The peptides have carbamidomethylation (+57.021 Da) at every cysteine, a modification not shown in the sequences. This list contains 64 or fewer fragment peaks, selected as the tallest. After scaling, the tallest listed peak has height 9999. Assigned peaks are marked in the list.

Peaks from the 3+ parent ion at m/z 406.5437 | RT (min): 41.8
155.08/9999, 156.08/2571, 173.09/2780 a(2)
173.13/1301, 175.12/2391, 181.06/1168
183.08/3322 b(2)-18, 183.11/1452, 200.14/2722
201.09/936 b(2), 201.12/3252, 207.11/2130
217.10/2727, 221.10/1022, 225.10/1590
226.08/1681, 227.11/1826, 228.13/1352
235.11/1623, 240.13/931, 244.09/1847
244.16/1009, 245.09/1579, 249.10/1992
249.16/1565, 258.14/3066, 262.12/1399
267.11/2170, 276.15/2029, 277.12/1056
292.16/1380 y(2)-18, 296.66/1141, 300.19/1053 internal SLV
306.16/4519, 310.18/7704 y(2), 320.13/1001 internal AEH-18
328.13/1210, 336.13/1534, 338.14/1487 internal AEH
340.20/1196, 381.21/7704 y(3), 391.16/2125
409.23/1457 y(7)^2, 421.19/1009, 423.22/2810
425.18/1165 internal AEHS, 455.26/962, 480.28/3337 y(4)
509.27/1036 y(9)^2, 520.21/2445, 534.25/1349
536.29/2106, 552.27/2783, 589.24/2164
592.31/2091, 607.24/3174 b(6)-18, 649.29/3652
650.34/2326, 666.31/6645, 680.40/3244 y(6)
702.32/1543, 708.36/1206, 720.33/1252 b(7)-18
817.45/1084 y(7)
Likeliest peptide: EAAEHSLVAYK
Assignment confidence: firm, 99%
Other contenders: nothing close
Elemental formula: C54H84N14O18
Monoisotopic mass: 1216.6088 Da
Precursor error: +0.4 ppm
Intensity explained: 30%
Cleavages seen: 6 of 10
Order not fixed by the main ion series: E1-A2, A3-E4, S6-L7, Y10-K11

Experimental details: Peptides were produced with trypsin as the protease. Acquisition instrument: Q Exactive.